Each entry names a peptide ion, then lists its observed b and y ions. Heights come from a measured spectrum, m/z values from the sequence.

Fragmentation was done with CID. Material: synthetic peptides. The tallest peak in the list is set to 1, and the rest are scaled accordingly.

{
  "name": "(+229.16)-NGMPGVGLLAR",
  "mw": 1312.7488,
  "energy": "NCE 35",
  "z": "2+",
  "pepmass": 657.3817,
  "mass": [246.156,344.213,359.240,401.235,457.268,472.324,485.779,529.346,532.275,628.414,629.328,685.436,686.349,782.488,785.418,842.439,913.529,955.523,970.550,1068.607,1139.644],
  "i": [0.020,0.160,0.060,0.310,0.020,0.050,0.020,0.110,0.640,0.160,0.250,0.080,0.130,1.000,0.170,0.320,0.100,0.250,0.280,0.150,0.180],
  "ann": ["y2","b1","y3","b2","y9²⁺","y4","y10²⁺","y5","b3","y6","b4","y7","b5","y8","b6","b7","y9","b8","y10","b9","b10"]
}

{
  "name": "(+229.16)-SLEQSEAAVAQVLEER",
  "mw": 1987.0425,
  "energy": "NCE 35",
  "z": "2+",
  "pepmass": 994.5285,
  "mass": [304.162,317.202,430.286,433.204,472.264,546.288,559.329,645.357,687.387,715.368,773.415,774.419,779.889,836.431,844.452,903.462,943.521,974.499,1014.558,1045.536,1085.595,1144.605,1214.638,1215.642,1301.670,1343.700,1429.728,1442.769,1555.853,1558.771,1671.855,1684.896,1813.938],
  "i": [0.170,0.190,0.230,0.070,0.020,0.160,0.780,0.170,0.600,0.020,0.220,0.350,0.020,0.010,0.900,0.810,0.440,0.620,0.480,1.000,0.850,0.890,0.380,0.520,0.660,0.250,0.440,0.240,0.120,0.270,0.160,0.190,0.200],
  "ann": ["y2","b1","b2","y3","y8²⁺","y4","b3","y5","b4","y13²⁺","y6","b5","y14²⁺","y15²⁺","y7","b6","y8","b7","y9","b8","y10","b9","y11","b10","y12","b11","y13","b12","b13","y14","y15","b14","b15"]
}

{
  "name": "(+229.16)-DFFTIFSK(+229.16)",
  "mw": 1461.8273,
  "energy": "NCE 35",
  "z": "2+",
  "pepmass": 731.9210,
  "mass": [345.197,376.276,463.308,492.266,610.376,639.334,740.382,824.508,853.466,971.576,1000.534,1087.566,1118.645],
  "i": [0.460,0.230,0.460,0.380,1.000,0.490,0.340,0.580,0.400,0.400,0.260,0.140,0.450],
  "ann": ["b1","y1","y2","b2","y3","b3","b4","y5","b5","y6","b6","b7","y7"]
}

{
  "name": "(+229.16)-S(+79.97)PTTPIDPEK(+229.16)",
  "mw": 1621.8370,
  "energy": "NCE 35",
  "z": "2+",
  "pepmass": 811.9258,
  "mass": [376.276,397.169,602.371,696.317,717.398,906.453,927.535,1021.480,1028.583,1226.683,1247.576],
  "i": [0.090,0.170,1.000,0.010,0.080,0.030,0.230,0.500,0.030,0.190,0.020],
  "ann": ["y1","b1","y3","b4","y4","b6","y6","b7","y7","y9","b9"]
}

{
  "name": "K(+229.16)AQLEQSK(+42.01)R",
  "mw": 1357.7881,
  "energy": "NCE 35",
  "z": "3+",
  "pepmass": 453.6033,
  "mass": [175.119,215.155,216.632,279.184,280.661,335.726,345.224,400.247,401.725,429.302,432.257,464.277,465.754,501.272,507.793,557.361,560.315,592.845,670.445,689.358,799.488,802.442],
  "i": [0.130,0.050,0.020,0.110,0.070,0.480,0.270,1.000,0.400,0.380,0.660,0.240,0.060,0.100,0.190,0.450,0.520,0.310,0.100,0.280,0.050,0.150],
  "ann": ["y1","b2²⁺","y3²⁺","b3²⁺","y4²⁺","b4²⁺","y2","b5²⁺","y6²⁺","b2","y3","b6²⁺","y7²⁺","y8²⁺","b7²⁺","b3","y4","b8²⁺","b4","y5","b5","y6"]
}